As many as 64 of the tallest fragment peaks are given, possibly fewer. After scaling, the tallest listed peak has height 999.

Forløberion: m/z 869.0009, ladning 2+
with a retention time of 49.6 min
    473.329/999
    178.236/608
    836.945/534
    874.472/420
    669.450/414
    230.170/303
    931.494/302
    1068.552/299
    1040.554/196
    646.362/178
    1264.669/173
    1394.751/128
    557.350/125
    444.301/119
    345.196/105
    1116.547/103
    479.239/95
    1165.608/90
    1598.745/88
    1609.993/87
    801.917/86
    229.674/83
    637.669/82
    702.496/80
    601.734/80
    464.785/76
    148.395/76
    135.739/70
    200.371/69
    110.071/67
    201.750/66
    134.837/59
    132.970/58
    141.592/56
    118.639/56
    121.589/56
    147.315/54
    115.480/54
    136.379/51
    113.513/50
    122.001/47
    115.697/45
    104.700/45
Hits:
* (tmt)-ITSDLDGHPVPK(tmt) | very strong
Theoretical neutral mass: 1735.9874 Da | Explained intensity: 54% | Organism: Felis catus
Peaks accounted for: y2 = 473.329; y4 = 669.450; y11 = 1394.751; b2 = 444.301; b4 = 646.362; b6 = 874.472; b7 = 931.494; b8 = 1068.552; b9 = 1165.608; b10 = 1264.669; a8 = 1040.554; immonium H = 110.071; whole tag = 230.170

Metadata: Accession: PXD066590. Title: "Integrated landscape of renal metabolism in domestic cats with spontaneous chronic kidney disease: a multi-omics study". The sample was prepared from Felis catus. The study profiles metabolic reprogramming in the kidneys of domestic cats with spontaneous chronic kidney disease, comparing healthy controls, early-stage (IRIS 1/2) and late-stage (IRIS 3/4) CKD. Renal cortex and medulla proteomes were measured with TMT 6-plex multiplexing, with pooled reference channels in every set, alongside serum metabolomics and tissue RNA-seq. Digestion of the proteins employed trypsin. Acquisition was done on Orbitrap Fusion Lumos.